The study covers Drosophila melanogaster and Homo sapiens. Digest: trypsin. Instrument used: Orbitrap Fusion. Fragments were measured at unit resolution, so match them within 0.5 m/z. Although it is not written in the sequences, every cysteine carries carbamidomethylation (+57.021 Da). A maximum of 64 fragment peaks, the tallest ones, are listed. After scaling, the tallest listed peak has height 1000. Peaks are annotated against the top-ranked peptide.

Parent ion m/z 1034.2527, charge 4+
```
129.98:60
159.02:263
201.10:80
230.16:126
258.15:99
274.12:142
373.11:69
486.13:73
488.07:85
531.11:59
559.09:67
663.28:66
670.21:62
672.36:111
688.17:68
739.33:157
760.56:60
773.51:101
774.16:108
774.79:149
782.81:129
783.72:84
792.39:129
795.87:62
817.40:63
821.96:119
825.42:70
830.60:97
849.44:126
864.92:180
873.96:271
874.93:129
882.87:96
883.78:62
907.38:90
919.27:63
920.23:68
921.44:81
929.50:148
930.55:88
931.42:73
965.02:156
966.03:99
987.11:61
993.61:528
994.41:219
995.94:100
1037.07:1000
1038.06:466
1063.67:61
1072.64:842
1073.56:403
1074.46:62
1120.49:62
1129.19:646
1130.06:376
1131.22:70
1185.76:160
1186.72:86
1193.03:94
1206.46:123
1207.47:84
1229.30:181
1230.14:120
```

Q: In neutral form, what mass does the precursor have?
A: The calculation (m/z − 1.00728) × 4 returns 4132.982 Da.

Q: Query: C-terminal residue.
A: Arginine, symbol R.

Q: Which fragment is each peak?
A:
* 159.02 = Imm-W
* 230.16 = a2
* 258.15 = b2
* 274.12 = y2
* 373.11 = b3
* 488.07 = b4
* 531.11 = a5
* 559.09 = b5
* 663.28 = y5
* 672.36 = y11^2
* 739.33 = b13^2
* 782.81 = b14^2
* 792.39 = y6
* 849.44 = y15^2
* 882.87 = b16^2
* 907.38 = y7
* 929.50 = y16^2 or y26^3
* 965.02 = y17^2
* 993.61 = y18^2
* 995.94 = b18^2 or b29^3
* 1037.07 = y19^2
* 1063.67 = y20-18^2
* 1072.64 = y20^2
* 1129.19 = y21^2
* 1185.76 = y22^2
* 1206.46 = y10
* 1207.47 = y10 M+1
* 1229.30 = y23^2

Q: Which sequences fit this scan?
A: WADDAPQEHLDAQSISIIASGACGALIHGLEDEFLEVR
Assignment confidence: very high, 99%
Close rivals: -